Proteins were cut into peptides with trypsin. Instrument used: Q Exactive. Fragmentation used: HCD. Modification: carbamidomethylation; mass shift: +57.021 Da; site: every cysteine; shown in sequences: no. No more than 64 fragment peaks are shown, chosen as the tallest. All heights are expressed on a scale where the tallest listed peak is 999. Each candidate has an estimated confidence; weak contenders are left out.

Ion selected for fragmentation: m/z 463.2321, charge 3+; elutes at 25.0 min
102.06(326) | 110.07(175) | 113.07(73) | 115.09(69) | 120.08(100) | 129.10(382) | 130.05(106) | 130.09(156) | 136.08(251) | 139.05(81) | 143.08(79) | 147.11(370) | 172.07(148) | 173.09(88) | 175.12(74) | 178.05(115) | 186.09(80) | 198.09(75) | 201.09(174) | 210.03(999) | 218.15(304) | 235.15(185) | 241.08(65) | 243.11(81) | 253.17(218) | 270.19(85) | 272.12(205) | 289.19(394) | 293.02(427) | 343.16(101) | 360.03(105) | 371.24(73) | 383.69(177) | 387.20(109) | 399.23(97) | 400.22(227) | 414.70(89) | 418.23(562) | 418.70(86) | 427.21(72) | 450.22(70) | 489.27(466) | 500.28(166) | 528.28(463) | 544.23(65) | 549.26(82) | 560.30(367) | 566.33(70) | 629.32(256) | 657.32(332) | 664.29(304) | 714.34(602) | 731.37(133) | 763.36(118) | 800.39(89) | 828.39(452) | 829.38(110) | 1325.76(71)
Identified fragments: 714.34 -> b6 | 418.23 -> y4 | 489.27 -> y5 | 528.28 -> b4 | 828.39 -> b7 | 289.19 -> y3 | 129.10 -> y1-H2O | 147.11 -> y1 | 560.30 -> y6 | 657.32 -> b5 | 102.06 -> imm. E | 218.15 -> y2 | 400.22 -> y4-H2O | 253.17 -> b2-NH3 | 272.12 -> int(AAE) | 201.09 -> int(AE) | 500.28 -> a4 | 130.09 -> y1-NH3 | 172.07 -> int(GN) | 731.37 -> y8 | 343.16 -> int(AAEA) | 399.23 -> b3 | 800.39 -> a7 | 414.70 -> b7++ | 173.09 -> int(AE-CO) | 270.19 -> b2 | 243.11 -> int(GNA) | 186.09 -> int(NA) | 143.08 -> int(AA) | 371.24 -> a3 | 450.22 -> b8++ | 115.09 -> int(AA-CO) | 544.23 -> int(REEE)
Putative peptide: IREEEGNAAEAAK, probability 99%
PTMs: none
Molecular formula: C56H94N18O23
Calculated monoisotopic mass: 1386.6739 Da
Bonds covered: 11 of 12
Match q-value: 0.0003
Order not shown by the fragments: I1-R2